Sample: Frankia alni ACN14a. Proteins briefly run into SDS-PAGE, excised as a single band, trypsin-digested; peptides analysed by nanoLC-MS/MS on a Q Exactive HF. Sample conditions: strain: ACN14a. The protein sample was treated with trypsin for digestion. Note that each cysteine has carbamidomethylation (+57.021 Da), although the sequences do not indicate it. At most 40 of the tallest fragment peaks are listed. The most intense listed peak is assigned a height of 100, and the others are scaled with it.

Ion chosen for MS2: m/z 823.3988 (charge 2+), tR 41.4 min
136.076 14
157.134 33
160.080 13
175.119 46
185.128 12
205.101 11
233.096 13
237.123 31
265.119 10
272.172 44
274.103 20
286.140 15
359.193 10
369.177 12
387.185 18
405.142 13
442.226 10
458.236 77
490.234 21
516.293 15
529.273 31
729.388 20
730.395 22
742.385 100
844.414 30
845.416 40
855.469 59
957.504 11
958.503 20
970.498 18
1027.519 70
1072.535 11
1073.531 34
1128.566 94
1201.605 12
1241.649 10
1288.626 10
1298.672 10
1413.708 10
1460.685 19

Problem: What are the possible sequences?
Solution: MTDGLTGDLPEAQAAR
Probability: 0.99
Runners-up: nothing close

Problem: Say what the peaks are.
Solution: {"175.119": "y1", "516.293": "y5", "742.385": "y7", "855.469": "y8", "970.498": "y9", "1027.519": "y10", "1128.566": "y11", "1241.649": "y12", "1298.672": "y13", "1413.708": "y14", "233.096": "b2", "405.142": "b4", "205.101": "a2", "274.103": "int(TDG)", "286.140": "int(DGL)", "387.185": "int(TDGL)"}
Likely co-fragmented peptide: ALDGSQDIDSLAPGER (2+, m/z 822.40): b2 185.128, y4 458.236, y5 529.273, y7 729.388, y8 844.414, y9 957.504, y10 1072.535